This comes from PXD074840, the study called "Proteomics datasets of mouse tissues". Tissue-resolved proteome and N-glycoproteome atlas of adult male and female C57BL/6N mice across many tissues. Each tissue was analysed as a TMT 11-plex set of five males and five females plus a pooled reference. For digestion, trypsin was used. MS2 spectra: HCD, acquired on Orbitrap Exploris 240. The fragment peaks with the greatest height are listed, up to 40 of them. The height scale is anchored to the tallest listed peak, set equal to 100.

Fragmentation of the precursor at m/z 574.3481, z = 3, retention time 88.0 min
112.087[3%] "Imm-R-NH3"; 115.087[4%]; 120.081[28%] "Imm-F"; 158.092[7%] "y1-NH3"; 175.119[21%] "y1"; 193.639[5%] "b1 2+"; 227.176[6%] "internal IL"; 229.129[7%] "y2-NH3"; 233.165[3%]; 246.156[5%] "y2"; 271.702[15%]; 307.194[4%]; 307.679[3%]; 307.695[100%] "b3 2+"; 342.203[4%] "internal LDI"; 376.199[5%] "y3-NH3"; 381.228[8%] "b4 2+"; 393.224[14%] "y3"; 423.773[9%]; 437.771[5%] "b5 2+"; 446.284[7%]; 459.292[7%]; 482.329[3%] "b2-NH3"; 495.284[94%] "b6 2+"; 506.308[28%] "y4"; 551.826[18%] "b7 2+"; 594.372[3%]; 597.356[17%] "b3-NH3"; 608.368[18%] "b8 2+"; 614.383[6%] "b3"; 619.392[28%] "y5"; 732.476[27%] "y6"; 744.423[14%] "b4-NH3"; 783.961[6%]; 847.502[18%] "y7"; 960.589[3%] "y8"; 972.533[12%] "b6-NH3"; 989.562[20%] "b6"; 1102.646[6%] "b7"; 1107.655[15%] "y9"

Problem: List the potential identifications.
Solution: [+229.1629]-RLDFLDILLFAR
Estimated probability: 0.99

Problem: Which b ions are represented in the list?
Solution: b1, b3, b4, b5, b6, b7 and b8.